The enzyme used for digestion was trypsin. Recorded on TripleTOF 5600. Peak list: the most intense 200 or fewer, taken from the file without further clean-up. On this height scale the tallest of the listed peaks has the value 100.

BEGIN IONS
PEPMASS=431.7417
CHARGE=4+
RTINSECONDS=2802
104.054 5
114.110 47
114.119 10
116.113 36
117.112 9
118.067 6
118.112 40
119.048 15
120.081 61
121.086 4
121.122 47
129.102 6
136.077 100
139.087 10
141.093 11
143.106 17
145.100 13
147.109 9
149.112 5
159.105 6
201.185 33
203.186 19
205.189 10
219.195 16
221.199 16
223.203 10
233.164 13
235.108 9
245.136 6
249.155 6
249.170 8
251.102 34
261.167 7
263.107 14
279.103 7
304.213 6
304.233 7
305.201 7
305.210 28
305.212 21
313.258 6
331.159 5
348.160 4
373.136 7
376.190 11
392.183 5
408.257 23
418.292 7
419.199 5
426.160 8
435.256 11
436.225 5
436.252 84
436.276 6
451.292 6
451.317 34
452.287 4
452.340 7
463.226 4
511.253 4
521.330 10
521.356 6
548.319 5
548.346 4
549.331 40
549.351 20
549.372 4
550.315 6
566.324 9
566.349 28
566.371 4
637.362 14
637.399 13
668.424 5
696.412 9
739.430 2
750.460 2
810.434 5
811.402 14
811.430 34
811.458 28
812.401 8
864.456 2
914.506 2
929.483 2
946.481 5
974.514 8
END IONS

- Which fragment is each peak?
  y(1) +K(itraq8) (451.317) | y(2) +D (566.349) | y(4) +LA (750.460) | b(1) +(itraq8)-M (436.252) | b(2) +L (549.331) | b(3) +F (696.412) | b(4) +D (811.430) | b(5) +Y (974.514) | a(1) (408.257) | a(3) (668.424) | internal DYL (392.183) | imm M (104.054) | imm Y (136.077) | cleaved tag (305.212) | reporter ion (114.110) | reporter ion (114.119) | reporter ion (116.113) | reporter ion (117.112) | reporter ion (118.112) | reporter ion (121.122)

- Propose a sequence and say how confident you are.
  1) (itraq8)-MLFDYLADK(itraq8) (almost certain)

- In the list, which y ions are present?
  y1, y2 and y4.

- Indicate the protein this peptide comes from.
  Eukaryotic translation initiation factor 3 subunit E (EIF3E, A0ABI7WE45), residues 140 to 148.